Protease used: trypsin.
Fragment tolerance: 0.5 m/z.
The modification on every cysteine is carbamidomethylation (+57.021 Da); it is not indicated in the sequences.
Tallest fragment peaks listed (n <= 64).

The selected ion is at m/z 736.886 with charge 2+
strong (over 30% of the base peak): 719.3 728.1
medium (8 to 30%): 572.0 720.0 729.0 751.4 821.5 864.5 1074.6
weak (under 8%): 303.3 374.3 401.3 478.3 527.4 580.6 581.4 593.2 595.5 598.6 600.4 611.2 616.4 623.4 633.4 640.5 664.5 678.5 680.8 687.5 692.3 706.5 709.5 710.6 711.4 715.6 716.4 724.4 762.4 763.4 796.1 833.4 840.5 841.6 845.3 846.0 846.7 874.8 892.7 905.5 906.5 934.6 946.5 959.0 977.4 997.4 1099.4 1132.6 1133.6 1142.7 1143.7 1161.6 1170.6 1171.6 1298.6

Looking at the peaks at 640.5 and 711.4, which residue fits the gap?
Gap: 70.9 | Match: alanine (A) | Residue mass: 71.0

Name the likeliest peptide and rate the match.
NIIWIAECVAQR
Confidence in the match: 99%

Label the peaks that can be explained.
303.3 y2, 374.3 y3, 633.4 y5, 762.4 y6, 833.4 y7, 946.5 y8, 1132.6 y9, 527.4 b4, 640.5 b5, 711.4 b6, 840.5 b7, 1099.4 b9, 1170.6 b10, 1298.6 b11, 616.4 y5-NH3, 728.1 prec-H2O^2, 1133.6 y9+i, 1171.6 b10+i

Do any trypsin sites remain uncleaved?
None present.

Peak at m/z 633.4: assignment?
At m/z 633.4 the ion is y5, which denotes the last 5 residues (CVAQR), charge 1+.

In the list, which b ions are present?
b4, b5, b6, b7, b9, b10 and b11.

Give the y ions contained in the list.
y2, y3, y5, y6, y7, y8 and y9.